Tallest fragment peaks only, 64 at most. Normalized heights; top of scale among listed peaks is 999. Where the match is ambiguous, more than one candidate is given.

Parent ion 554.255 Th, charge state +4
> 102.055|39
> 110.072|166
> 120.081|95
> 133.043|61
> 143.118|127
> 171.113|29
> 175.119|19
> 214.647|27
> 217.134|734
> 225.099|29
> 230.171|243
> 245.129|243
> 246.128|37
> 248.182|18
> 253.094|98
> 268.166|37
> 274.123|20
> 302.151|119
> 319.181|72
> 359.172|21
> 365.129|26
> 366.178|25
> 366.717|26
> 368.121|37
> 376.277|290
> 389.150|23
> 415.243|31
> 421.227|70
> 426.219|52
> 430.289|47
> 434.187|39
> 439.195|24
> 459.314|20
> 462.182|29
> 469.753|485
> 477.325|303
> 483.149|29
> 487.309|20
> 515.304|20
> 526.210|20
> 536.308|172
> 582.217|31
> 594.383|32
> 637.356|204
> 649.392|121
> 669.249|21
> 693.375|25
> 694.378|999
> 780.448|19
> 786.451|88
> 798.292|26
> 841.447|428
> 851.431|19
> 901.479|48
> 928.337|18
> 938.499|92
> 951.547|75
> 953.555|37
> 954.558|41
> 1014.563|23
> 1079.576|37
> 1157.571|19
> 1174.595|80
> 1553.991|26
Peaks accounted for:
- y(1) +K(+229.16), 376.277
- y(2) +C(+57.02), 536.308
- y(3) +L, 649.392
- y(4) +H, 786.451
- y(5) +D, 901.479
- y(6) +L, 1014.563
- y(7) +C(+57.02), 1174.595
- b(5), 582.217
- b(6) +S, 669.249
- b(7) +E, 798.292
- y(7)-NH3, 1157.571
- imm(E), 102.055
- imm(H), 110.072
- imm(C(cam)), 133.043
- whole tag, 230.171
Sequence: VDDHDSEEIC(+57.02)LDHLC(+57.02)K(+229.16) 99%
Formula: C88[13C]4H145N24[15N]O34S2 | Explained intensity: 22% | Protein: Zinc finger CCCH-type antiviral protein 1 (ZC3HAV1, Q7Z2W4) | Order taken from the database: V1-D5, E8-I9

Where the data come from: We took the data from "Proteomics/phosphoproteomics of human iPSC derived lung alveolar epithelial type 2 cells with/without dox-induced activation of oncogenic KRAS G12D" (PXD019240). Taxonomy: Homo sapiens. Sample details: strain: iPSC line with NKX2-1 GFP and SFTPC tdTomato reporters; material: iPSC-derived alveolar epithelial type 2 cells; genotype: doxycycline-inducible KRAS G12D in AAVS1; extract: whole proteome; tmt mix: doxycycline vs vehicle. The proteins had been digested by trypsin. For these measurements the instrument was Q Exactive HF-X. Multiply charged fragments may be listed at their singly charged m/z, since the data were charge-deconvoluted.